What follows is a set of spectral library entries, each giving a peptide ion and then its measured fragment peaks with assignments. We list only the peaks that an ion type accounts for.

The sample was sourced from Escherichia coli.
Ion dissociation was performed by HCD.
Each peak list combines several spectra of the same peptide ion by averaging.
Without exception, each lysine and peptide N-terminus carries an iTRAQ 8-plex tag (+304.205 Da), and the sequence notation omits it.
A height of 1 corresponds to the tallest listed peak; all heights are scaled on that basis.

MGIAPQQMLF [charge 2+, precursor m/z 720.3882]
101.072;0.24 [immonium Q]
104.054;0.21 [immonium M]
166.088;0.06 [y1]
279.173;0.08 [y2]
297.159;0.03 [internal-APQ]
305.212;0.10 [cleaved tag]
339.206;0.05 [internal-GIAP]
354.181;0.45 [internal-PQQ]
408.262;0.02 [a1]
425.217;0.05 [internal-APQQ]
436.254;0.15 [b1]
485.222;0.04 [internal-PQQM]
493.277;0.21 [b2]
578.368;0.12 [a3]
606.362;0.42 [b3]
649.407;0.05 [a4]
677.401;1.00 [b4]
874.518;0.03 [a6]
902.513;0.18 [b6]
1030.572;0.12 [b7]
1161.620;0.03 [b8]
Reliability: secure

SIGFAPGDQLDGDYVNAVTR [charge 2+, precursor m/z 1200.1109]
136.076;0.07 [immonium Y]
158.093;0.03 [y1-NH3]
175.120;0.34 [y1]
186.088;0.02 [internal-NA]
259.143;0.09 [y2-NH3]
270.109;0.06 [internal-PGD]
276.138;0.03 [internal-GFA]
276.168;0.12 [y2]
285.157;0.03 [internal-VNA]
305.211;0.14 [cleaved tag]
364.248;0.07 [a1]
392.243;1.00 [b1]
398.170;0.08 [internal-PGDQ]
446.275;0.09 [y4]
477.333;0.19 [a2]
487.317;0.19 [b2-H2O]
505.328;0.38 [b2]
511.253;0.03 [internal-PGDQL]
543.290;0.07 [y5-NH3]
544.341;0.05 [b3-H2O]
560.320;0.12 [y5]
562.350;0.52 [b3]
626.279;0.10 [internal-PGDQLD]
659.389;0.05 [y6]
681.425;0.40 [a4]
691.407;0.05 [b4-H2O]
709.419;0.70 [b4]
752.462;0.16 [a5]
762.440;0.04 [b5-H2O]
780.456;0.78 [b5]
810.390;0.04 [y15++]
822.450;0.67 [y7]
920.457;0.03 [y8-NH3]
994.501;0.85 [y9]
1049.563;0.14 [b8]
1109.524;0.12 [y10]
1191.100;0.03 [p-H2O++]
1191.606;0.12 [p-NH3++]
1222.596;0.09 [y11]
1332.657;0.04 [y12-H2O]
1333.633;0.10 [y12-NH3]
1350.673;0.37 [y12]
1405.704;0.10 [b11]
1522.699;0.06 [y14]
1523.710;0.07 [y14 iso1]
1577.757;0.07 [b13]
1602.724;0.09 [y15-NH3]
1619.776;0.73 [y15]
1690.819;0.21 [y16]
1894.901;0.22 [y18]
Reliability: secure

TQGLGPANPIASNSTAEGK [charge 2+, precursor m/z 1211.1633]
283.140;0.16 [internal-PAN]
302.139;0.06 [internal-TAE]
305.210;0.30 [cleaved tag]
340.159;0.05 [internal-GPAN]
406.258;0.47 [b1]
451.315;0.32 [y1]
506.323;0.05 [a2]
508.338;0.68 [y2]
516.305;0.25 [b2-H2O]
534.318;0.58 [b2]
573.337;0.06 [b3-H2O]
591.339;0.73 [b3]
619.361;0.05 [y3-H2O]
637.380;0.25 [y3]
676.426;0.38 [a4]
704.424;0.97 [b4]
708.424;0.34 [y4]
761.444;0.73 [b5]
809.463;0.19 [y5]
858.496;0.06 [b6]
896.492;0.07 [y6]
901.532;0.16 [a7]
929.529;0.21 [b7]
1010.534;0.09 [y7]
1015.574;0.05 [a8]
1025.557;0.05 [b8-H2O]
1026.556;0.07 [b8-NH3]
1043.580;1.00 [b8]
1097.573;0.41 [y8]
1140.612;0.07 [b9]
1168.601;0.34 [y9]
1202.155;0.05 [p-H2O++]
1202.637;0.19 [p-NH3++]
1253.726;0.26 [b10]
1254.712;0.20 [b10 iso1]
1324.744;0.23 [b11]
1378.753;0.62 [y11]
1492.774;0.06 [y12]
1493.771;0.07 [y12 iso1]
1660.870;0.15 [y14]
1717.864;0.21 [y15]
Reliability: secure

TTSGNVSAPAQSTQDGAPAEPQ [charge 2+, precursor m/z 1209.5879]
101.072;0.03 [immonium Q]
130.051;0.10 [y1-NH3]
141.103;0.08 [internal-AP-CO]
147.077;0.33 [y1]
169.098;0.16 [internal-AP]
227.103;0.07 [y2-NH3]
244.130;1.00 [y2]
297.157;0.06 [internal-PAQ]
298.140;0.14 [internal-PAE]
305.212;0.02 [cleaved tag]
355.165;0.04 [y3-H2O]
373.175;0.02 [y3]
384.191;0.01 [internal-PAQS]
395.197;0.01 [internal-PAEP]
406.260;0.03 [b1]
507.307;0.02 [b2]
523.255;0.02 [y5-H2O]
541.265;0.15 [y5]
594.343;0.02 [b3]
613.303;0.01 [internal-PAQSTQ]
651.363;0.02 [b4]
765.405;0.11 [b5]
933.497;0.05 [b7-H2O]
951.506;0.10 [b7]
994.552;0.03 [a8]
1004.531;0.08 [b8-H2O]
1022.544;0.20 [b8]
1190.634;0.03 [b10]
1191.653;0.01 [b10 iso1]
1318.695;0.04 [b11]
Reliability: secure

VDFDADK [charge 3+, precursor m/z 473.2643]
226.161;0.04 [y1++]
283.676;0.03 [y2++]
302.100;0.02 [internal-DAD]
305.211;0.29 [cleaved tag]
376.285;0.10 [a1]
378.131;0.09 [internal-DFD]
404.280;0.59 [b1]
451.318;0.66 [y1]
519.308;1.00 [b2]
548.336;0.02 [y2-H2O]
566.346;0.40 [y2]
637.383;0.17 [y3]
666.378;0.09 [b3]
734.395;0.01 [y4-H2O]
752.412;0.05 [y4]
763.394;0.02 [b4-H2O]
781.405;0.35 [b4]
Reliability: secure

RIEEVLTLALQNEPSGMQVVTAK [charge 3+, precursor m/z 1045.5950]
101.072;0.30 [immonium Q]
102.056;0.07 [immonium E]
104.054;0.06 [immonium M]
157.135;0.08 [internal-LA-CO]
185.130;0.11 [internal-LA]
187.145;0.06 [internal-LT-CO]
197.130;0.14 [internal-LT-H2O]
199.110;0.06 [internal-EP-CO]
215.141;0.07 [internal-LT]
226.084;0.13 [internal-NE-H2O]
227.105;0.05 [internal-EP]
228.136;0.11 [internal-QV]
242.115;0.14 [internal-PSG]
242.152;0.21 [internal-LQ]
243.111;0.13 [internal-QN]
244.094;0.09 [internal-NE]
259.095;0.41 [internal-EE]
268.168;0.05 [internal-TLA-H2O]
286.180;0.06 [internal-TLA]
305.212;0.31 [cleaved tag]
373.156;0.10 [internal-PSGM]
404.164;0.04 [internal-SGMQ]
416.746;0.11 [b4++]
451.320;0.80 [y1]
461.314;0.08 [b1]
466.281;0.23 [b5++]
501.218;0.20 [internal-PSGMQ]
522.359;0.37 [y2]
522.826;0.43 [b6++]
564.344;0.81 [b7-H2O++]
573.350;1.00 [b7++]
600.290;0.16 [internal-PSGMQV]
620.887;0.51 [b8-H2O++]
623.407;0.70 [y3]
629.893;0.48 [b8++]
661.378;0.15 [y10++]
665.410;0.76 [b9++]
722.473;0.67 [y4]
785.990;0.07 [b11++]
821.544;0.20 [y5]
832.491;0.15 [b4]
907.520;0.12 [b13++]
931.555;0.14 [b5]
949.604;0.15 [y6]
1145.688;0.24 [b7]
1224.693;0.10 [y9]
1230.784;0.15 [a8]
1258.772;0.25 [b8]
1301.815;0.12 [a9]
1321.758;0.53 [y10]
1329.818;0.40 [b9]
1414.901;0.14 [a10]
1442.901;0.23 [b10]
1570.955;0.12 [b11]
1685.005;0.08 [b12]
1786.046;0.16 [a13]
1814.040;0.15 [b13]
Reliability: secure